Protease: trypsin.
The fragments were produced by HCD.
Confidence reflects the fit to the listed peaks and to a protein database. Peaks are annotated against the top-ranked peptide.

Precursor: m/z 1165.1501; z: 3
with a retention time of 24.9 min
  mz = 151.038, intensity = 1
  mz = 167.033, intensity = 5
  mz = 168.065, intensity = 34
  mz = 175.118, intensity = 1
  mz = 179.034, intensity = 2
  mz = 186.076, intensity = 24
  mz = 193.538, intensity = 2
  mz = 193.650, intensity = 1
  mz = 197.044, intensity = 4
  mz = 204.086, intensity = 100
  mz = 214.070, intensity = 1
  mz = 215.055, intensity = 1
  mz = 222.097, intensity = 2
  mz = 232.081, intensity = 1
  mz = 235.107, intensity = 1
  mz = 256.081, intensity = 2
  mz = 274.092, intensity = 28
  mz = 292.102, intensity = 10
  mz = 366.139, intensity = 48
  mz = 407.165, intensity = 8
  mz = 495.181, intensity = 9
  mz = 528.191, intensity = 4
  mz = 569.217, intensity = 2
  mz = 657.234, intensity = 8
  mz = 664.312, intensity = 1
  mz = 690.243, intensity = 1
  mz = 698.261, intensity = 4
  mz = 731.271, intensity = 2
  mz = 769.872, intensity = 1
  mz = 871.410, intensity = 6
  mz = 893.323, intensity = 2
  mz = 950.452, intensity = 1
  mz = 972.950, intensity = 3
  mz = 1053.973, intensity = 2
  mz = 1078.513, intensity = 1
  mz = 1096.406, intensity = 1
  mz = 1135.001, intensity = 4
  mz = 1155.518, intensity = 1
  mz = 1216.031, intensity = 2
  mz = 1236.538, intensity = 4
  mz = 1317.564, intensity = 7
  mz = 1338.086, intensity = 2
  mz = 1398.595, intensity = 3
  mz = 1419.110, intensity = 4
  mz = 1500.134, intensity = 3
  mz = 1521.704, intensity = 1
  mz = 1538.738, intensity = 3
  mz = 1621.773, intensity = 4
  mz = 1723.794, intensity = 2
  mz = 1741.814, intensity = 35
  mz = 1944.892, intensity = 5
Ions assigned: 175.118 -> y_1 | 235.107 -> b_2 | 664.312 -> b_6 | 168.065 -> HexNAc-2H2O oxonium | 186.076 -> HexNAc-H2O oxonium | 204.086 -> HexNAc oxonium | 274.092 -> NeuAc-H2O oxonium | 292.102 -> NeuAc oxonium | 366.139 -> HexHexNAc oxonium | 528.191 -> Hex2HexNAc oxonium | 657.234 -> HexHexNAcNeuAc oxonium | 769.872 -> Y0++ | 871.410 -> Y1++ | 972.950 -> Y2++ | 1053.973 -> Y3++ | 1135.001 -> Y4++ | 1216.031 -> Y5++ | 1538.738 -> Y0 | 1741.814 -> Y1 | 1944.892 -> Y2
Ranking:
  AYVC(cam)GIQNSVSAN(HexNAc5Hex4NeuAc1)R (prob. 90%)
Chemical formula: C138H225N27O75S | Monoisotopic mass: 3492.4343 Da | Precursor error: -1.7 ppm | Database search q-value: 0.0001 | Neutral mass: 3492.428 Da | Order taken from the database: A1-Y2, V3-I6, Q7-N13